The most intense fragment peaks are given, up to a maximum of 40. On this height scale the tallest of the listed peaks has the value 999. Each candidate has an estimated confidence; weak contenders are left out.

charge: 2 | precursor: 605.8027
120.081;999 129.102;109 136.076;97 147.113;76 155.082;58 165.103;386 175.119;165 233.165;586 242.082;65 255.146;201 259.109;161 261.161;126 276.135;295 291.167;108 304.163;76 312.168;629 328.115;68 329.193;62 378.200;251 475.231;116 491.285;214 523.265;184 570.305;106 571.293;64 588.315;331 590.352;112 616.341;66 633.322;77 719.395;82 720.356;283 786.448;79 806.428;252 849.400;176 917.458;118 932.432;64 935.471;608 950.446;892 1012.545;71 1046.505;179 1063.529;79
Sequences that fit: {"FITESTVEER": "99%"}
Modifications: none | Elemental formula: C52H83N13O20 | Calculated monoisotopic mass: 1209.5877 Da | Precursor error: +2.6 ppm | Bonds covered: 7 of 9 | Observed mass: 1209.591 Da | Residues the ladder does not order: T6-E8
Annotated peaks: immonium F = 120.081, y1 = 175.119, a2 = 233.165, b2 = 261.161, y2 = 304.163, y9-18^2 = 523.265, y5 = 633.322, y6 = 720.356, y7 = 849.400, y8-18 = 932.432, y8 = 950.446, y9-17 = 1046.505, y9 = 1063.529

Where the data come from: Experimental condition: organism: Pseudodiploria clivosa; material: coral nubbin (tissue with skeleton). Digestion protease: trypsin. Instrument | Orbitrap Fusion Lumos.